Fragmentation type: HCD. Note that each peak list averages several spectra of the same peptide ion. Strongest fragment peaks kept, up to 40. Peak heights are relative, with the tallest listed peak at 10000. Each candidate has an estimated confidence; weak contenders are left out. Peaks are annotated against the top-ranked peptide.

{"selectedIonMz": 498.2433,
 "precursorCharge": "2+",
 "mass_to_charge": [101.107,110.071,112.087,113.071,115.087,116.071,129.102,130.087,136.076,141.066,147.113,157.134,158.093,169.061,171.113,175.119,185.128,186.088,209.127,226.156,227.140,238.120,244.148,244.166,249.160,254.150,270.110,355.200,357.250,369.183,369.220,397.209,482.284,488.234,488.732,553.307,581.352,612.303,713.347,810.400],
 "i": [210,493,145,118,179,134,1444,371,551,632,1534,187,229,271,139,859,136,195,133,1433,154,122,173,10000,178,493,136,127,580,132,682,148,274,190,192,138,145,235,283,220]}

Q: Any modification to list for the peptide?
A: No, nothing to report.

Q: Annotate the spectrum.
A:
y1 +K: 147.113
y3 +SY: 397.209
y5 +TN: 612.303
y6 +T: 713.347
y7 +P: 810.400
b2 +AN: 186.088
y1-H2O: 129.102
y1-NH3: 130.087
b2-NH3: 169.061
a2: 158.093
immonium K: 101.107
immonium Y: 136.076

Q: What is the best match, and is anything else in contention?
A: ANPTTNSYK
Match probability: 99%